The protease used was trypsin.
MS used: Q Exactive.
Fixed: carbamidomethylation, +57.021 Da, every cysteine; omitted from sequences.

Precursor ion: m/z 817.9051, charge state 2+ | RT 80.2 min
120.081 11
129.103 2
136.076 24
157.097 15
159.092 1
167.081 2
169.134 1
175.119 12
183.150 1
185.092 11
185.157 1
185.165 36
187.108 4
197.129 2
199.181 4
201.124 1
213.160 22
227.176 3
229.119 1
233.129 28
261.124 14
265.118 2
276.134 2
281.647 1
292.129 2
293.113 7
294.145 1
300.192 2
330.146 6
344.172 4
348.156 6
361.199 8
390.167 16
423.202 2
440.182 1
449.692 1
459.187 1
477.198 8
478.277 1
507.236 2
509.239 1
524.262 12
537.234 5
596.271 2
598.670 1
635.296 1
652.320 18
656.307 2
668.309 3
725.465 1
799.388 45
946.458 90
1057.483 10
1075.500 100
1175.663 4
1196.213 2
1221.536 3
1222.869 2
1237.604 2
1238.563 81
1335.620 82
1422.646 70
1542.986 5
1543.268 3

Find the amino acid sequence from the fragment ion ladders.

A precursor at m/z 817.9051 with charge 2+ means a neutral mass of 1633.796 Da.

y series, C-terminal end first, starting from the mass of water plus a proton (19.018):
y1 175.119: +156.101 = R
y2 361.199: +186.080 = W
y3 524.262: +163.063 = Y
y4 652.320: +128.058 = Q
y5 799.388: +147.068 = F
y6 946.458: +147.070 = F
y7 1075.500: +129.042 = E
y8 1238.563: +163.063 = Y
y9 1335.620: +97.057 = P
y10 1422.646: +87.026 = S
Final y -> MH+: 212.16 = a gap, perhaps L/I + V

b ladder, read from the N-terminal end, beginning with a proton (1.007):
b2 213.160: +212.153 = a gap, perhaps L/I + V
b3 300.192: +87.032 = S

These steps get as far as <gap 212.153>SPYEFFQYWR, leaving the gaps open.

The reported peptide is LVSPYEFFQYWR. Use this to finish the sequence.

LV accounts for the 212.153 gap (calc. 212.152).
The peptide's calculated mass is 1633.793 Da.

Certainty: 99%
Marked peaks:
120.081,Imm-F
136.076,Imm-Y
157.097,int(SP-CO)
159.092,Imm-W
167.081,int(SP-H2O)
175.119,y1
185.092,int(SP)
185.165,a2
187.108,int(VS)
213.160,b2
233.129,int(PY-CO)
261.124,int(PY)
265.118,int(YE-CO)
276.134,int(FQ)
292.129,int(QY)
293.113,int(YE)
300.192,b3
330.146,int(SPY-H2O)
344.172,y2-NH3
348.156,int(SPY)
361.199,y2
390.167,int(PYE)
423.202,int(FFQ)
440.182,int(YEF)
477.198,int(SPYE)
507.236,y3-NH3
524.262,y3
537.234,int(PYEF)
635.296,y4-NH3
652.320,y4
668.309,y9^2
799.388,y5
946.458,y6
1057.483,y7-H2O
1075.500,y7
1221.536,y8-NH3
1238.563,y8
1335.620,y9
1422.646,y10